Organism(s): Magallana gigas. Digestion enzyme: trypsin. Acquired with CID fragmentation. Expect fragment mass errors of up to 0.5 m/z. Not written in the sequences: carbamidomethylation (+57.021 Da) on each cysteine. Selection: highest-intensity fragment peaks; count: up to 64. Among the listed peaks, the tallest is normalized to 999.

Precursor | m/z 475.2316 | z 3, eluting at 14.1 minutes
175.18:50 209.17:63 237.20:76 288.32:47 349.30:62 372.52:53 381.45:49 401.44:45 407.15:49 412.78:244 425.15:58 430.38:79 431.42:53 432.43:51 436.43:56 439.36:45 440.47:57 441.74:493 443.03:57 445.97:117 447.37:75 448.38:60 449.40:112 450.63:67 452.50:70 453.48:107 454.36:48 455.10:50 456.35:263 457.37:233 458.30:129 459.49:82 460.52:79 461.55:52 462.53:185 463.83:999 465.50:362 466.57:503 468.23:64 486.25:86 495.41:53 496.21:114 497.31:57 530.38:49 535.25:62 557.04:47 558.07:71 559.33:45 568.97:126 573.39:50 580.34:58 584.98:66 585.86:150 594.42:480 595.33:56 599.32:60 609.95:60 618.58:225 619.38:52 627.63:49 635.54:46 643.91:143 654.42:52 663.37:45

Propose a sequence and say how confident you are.
HVGATNMNLHSSR
Reliability: 99%

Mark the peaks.
b(2) (237.20), y(3) (349.30), y(4) (486.25), b(6) (580.34), y(11)(2+) (594.42), y(5) (599.32), y(12)(2+) (643.91)

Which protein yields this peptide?
Kinesin-like protein (A0A8W8KN58), residues 206 to 218 (other genes whose proteins hold it: 2).

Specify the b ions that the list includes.
b2 and b6.